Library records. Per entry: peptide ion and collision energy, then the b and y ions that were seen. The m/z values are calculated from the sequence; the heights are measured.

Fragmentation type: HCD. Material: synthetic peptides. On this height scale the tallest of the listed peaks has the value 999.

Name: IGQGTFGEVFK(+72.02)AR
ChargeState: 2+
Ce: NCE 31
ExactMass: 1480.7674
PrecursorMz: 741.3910
peak_list:
  - [171.113, 232, "b2"]
  - [175.119, 972, "y1"]
  - [246.156, 273, "y2"]
  - [299.171, 188, "b3"]
  - [356.193, 112, "b4"]
  - [411.229, 250, "y6^2"]
  - [446.272, 428, "y3"]
  - [592.309, 43, "y10^2"]
  - [593.341, 560, "y4"]
  - [654.335, 121, "b12^2"]
  - [656.338, 194, "y11^2"]
  - [684.849, 33, "y12^2"]
  - [692.409, 346, "y5"]
  - [821.452, 324, "y6"]
  - [878.473, 999, "y7"]
  - [889.441, 6, "b9"]
  - [1025.542, 923, "y8"]
  - [1126.589, 85, "y9"]
  - [1183.611, 672, "y10"]
  - [1236.626, 17, "b11"]
  - [1368.691, 160, "y12"]

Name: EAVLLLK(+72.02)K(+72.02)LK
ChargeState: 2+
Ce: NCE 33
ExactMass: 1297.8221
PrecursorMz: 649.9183
peak_list:
  - [147.113, 155, "y1"]
  - [201.087, 657, "b2"]
  - [260.197, 101, "y2"]
  - [300.155, 430, "b3"]
  - [387.260, 40, "y5^2"]
  - [413.239, 113, "b4"]
  - [443.802, 46, "y6^2"]
  - [460.313, 384, "y3"]
  - [500.344, 19, "y7^2"]
  - [526.324, 41, "b5"]
  - [549.878, 5, "y8^2"]
  - [639.408, 9, "b6"]
  - [660.429, 624, "y4"]
  - [773.513, 977, "y5"]
  - [886.597, 999, "y6"]
  - [999.681, 714, "y7"]
  - [1039.640, 8, "b8"]
  - [1098.750, 164, "y8"]
  - [1169.787, 13, "y9"]

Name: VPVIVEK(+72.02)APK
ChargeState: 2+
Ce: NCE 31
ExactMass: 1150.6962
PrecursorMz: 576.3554
peak_list:
  - [147.113, 374, "y1"]
  - [197.128, 999, "b2"]
  - [244.166, 163, "y2"]
  - [296.197, 216, "b3"]
  - [315.203, 104, "y3"]
  - [409.281, 130, "b4"]
  - [428.761, 10, "y7^2"]
  - [478.295, 4, "y8^2"]
  - [515.319, 110, "y4"]
  - [526.821, 491, "y9^2"]
  - [637.392, 2, "b6"]
  - [644.361, 95, "y5"]
  - [743.430, 460, "y6"]
  - [837.508, 2, "b7"]
  - [856.514, 716, "y7"]
  - [908.545, 27, "b8"]
  - [955.582, 389, "y8"]
  - [1052.635, 91, "y9"]

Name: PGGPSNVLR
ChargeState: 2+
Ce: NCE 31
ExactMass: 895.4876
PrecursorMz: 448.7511
peak_list:
  - [155.081, 328, "b2"]
  - [175.119, 289, "y1"]
  - [212.103, 174, "b3"]
  - [288.203, 44, "y2"]
  - [294.677, 2, "y5^2"]
  - [309.156, 38, "b4"]
  - [343.203, 179, "y6^2"]
  - [371.714, 86, "y7^2"]
  - [387.271, 31, "y3"]
  - [396.188, 22, "b5"]
  - [400.225, 53, "y8^2"]
  - [501.314, 45, "y4"]
  - [510.231, 16, "b6"]
  - [588.346, 103, "y5"]
  - [609.299, 24, "b7"]
  - [685.399, 217, "y6"]
  - [722.383, 7, "b8"]
  - [742.421, 340, "y7"]
  - [799.442, 999, "y8"]

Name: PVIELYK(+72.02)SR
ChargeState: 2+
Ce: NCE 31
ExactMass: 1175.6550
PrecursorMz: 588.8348
peak_list:
  - [175.119, 408, "y1"]
  - [197.128, 999, "b2"]
  - [262.151, 126, "y2"]
  - [310.213, 120, "b3"]
  - [369.711, 29, "y5^2"]
  - [439.255, 160, "b4"]
  - [458.263, 13, "b7^2"]
  - [462.267, 107, "y3"]
  - [540.308, 21, "y8^2"]
  - [552.339, 22, "b5"]
  - [625.330, 200, "y4"]
  - [738.414, 153, "y5"]
  - [867.457, 146, "y6"]
  - [980.541, 243, "y7"]
  - [1079.609, 67, "y8"]

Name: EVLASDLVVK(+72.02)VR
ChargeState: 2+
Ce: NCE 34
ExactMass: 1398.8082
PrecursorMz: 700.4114
peak_list:
  - [175.119, 274, "y1"]
  - [229.118, 530, "b2"]
  - [274.187, 82, "y2"]
  - [342.202, 196, "b3"]
  - [413.239, 31, "b4"]
  - [474.303, 220, "y3"]
  - [500.271, 30, "b5"]
  - [573.372, 392, "y4"]
  - [615.298, 32, "b6"]
  - [672.440, 410, "y5"]
  - [728.383, 21, "b7"]
  - [785.524, 351, "y6"]
  - [827.451, 13, "b8"]
  - [900.551, 341, "y7"]
  - [987.583, 999, "y8"]
  - [1058.620, 736, "y9"]
  - [1171.704, 371, "y10"]

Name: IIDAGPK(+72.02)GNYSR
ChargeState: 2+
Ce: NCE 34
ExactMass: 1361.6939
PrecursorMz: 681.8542
peak_list:
  - [175.119, 591, "y1"]
  - [227.175, 153, "b2"]
  - [262.151, 55, "y2"]
  - [342.202, 257, "b3"]
  - [425.214, 55, "y3"]
  - [447.227, 353, "y7^2"]
  - [475.738, 183, "y8^2"]
  - [539.257, 58, "y4"]
  - [596.279, 296, "y5"]
  - [796.395, 107, "y6"]
  - [893.448, 499, "y7"]
  - [950.469, 773, "y8"]
  - [1021.506, 439, "y9"]
  - [1136.533, 999, "y10"]
  - [1249.617, 83, "y11"]

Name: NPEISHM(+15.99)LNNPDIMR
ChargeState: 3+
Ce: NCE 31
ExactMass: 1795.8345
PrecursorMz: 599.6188
peak_list:
  - [175.119, 395, "y1"]
  - [210.125, 4, "y3^2"]
  - [212.103, 291, "b2"]
  - [306.159, 65, "y2"]
  - [316.165, 534, "y5^2"]
  - [339.664, 10, "b6^2"]
  - [341.146, 156, "b3"]
  - [373.187, 26, "y6^2"]
  - [413.182, 133, "b7^2"]
  - [419.243, 318, "y3"]
  - [454.230, 17, "b4"]
  - [469.724, 80, "b8^2"]
  - [526.745, 139, "b9^2"]
  - [534.270, 204, "y4"]
  - [583.767, 31, "b10^2"]
  - [628.797, 37, "y10^2"]
  - [631.323, 999, "y5"]
  - [672.313, 55, "y11^2"]
  - [678.321, 32, "b6"]
  - [728.855, 37, "y12^2"]
  - [745.366, 180, "y6"]
  - [793.377, 56, "y13^2"]
  - [841.903, 42, "y14^2"]
  - [859.409, 210, "y7"]
  - [938.440, 48, "b8"]
  - [972.493, 99, "y8"]
  - [1052.483, 11, "b9"]
  - [1119.529, 39, "y9"]
  - [1256.587, 4, "y10"]

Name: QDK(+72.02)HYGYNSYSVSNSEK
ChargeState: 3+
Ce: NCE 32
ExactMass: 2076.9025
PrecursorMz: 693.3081
peak_list:
  - [147.113, 111, "y1"]
  - [244.093, 34, "b2"]
  - [276.155, 55, "y2"]
  - [282.635, 8, "y5^2"]
  - [291.138, 21, "b4^2"]
  - [332.169, 22, "y6^2"]
  - [363.187, 97, "y3"]
  - [372.669, 6, "b5^2"]
  - [375.685, 4, "y7^2"]
  - [401.180, 19, "b6^2"]
  - [444.209, 27, "b3"]
  - [457.217, 11, "y8^2"]
  - [477.230, 94, "y4"]
  - [482.712, 23, "b7^2"]
  - [539.733, 51, "b8^2"]
  - [564.262, 674, "y5"]
  - [581.268, 42, "b4"]
  - [583.249, 50, "b9^2"]
  - [663.331, 346, "y6"]
  - [708.297, 17, "b11^2"]
  - [744.331, 47, "b5"]
  - [749.328, 26, "y13^2"]
  - [750.363, 999, "y7"]
  - [801.347, 70, "b13^2"]
  - [801.353, 70, "b6"]
  - [817.858, 10, "y14^2"]
  - [913.426, 215, "y8"]
  - [917.916, 3, "y15^2"]
  - [964.416, 58, "b7"]
  - [966.406, 12, "b16^2"]
  - [975.429, 6, "y16^2"]
  - [1000.458, 166, "y9"]
  - [1078.459, 34, "b8"]
  - [1114.501, 51, "y10"]
  - [1165.491, 39, "b9"]
  - [1277.564, 19, "y11"]
  - [1328.554, 2, "b10"]
  - [1334.586, 7, "y12"]
  - [1415.586, 2, "b11"]

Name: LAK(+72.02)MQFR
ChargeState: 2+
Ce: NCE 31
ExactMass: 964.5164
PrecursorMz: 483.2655
peak_list:
  - [175.119, 379, "y1"]
  - [185.128, 291, "b2"]
  - [291.147, 12, "y4^2"]
  - [322.187, 219, "y2"]
  - [385.245, 288, "b3"]
  - [391.205, 266, "y5^2"]
  - [396.210, 3, "b6^2"]
  - [426.723, 114, "y6^2"]
  - [450.246, 369, "y3"]
  - [516.285, 10, "b4"]
  - [581.286, 999, "y4"]
  - [781.403, 987, "y5"]
  - [852.440, 784, "y6"]

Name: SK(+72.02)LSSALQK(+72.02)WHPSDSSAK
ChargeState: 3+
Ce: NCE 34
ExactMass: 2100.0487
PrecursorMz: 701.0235
peak_list:
  - [147.113, 999, "y1"]
  - [201.123, 578, "b3^2"]
  - [218.150, 172, "y2"]
  - [288.155, 737, "b2"]
  - [305.182, 141, "y3"]
  - [392.214, 134, "y4"]
  - [401.239, 333, "b3"]
  - [691.326, 524, "y7"]
  - [797.915, 205, "b13^2"]
  - [850.916, 153, "y15^2"]
  - [855.428, 354, "b14^2"]
  - [907.458, 250, "y16^2"]
  - [942.460, 120, "b16^2"]
  - [1014.464, 129, "y9"]
  - [1214.580, 156, "y10"]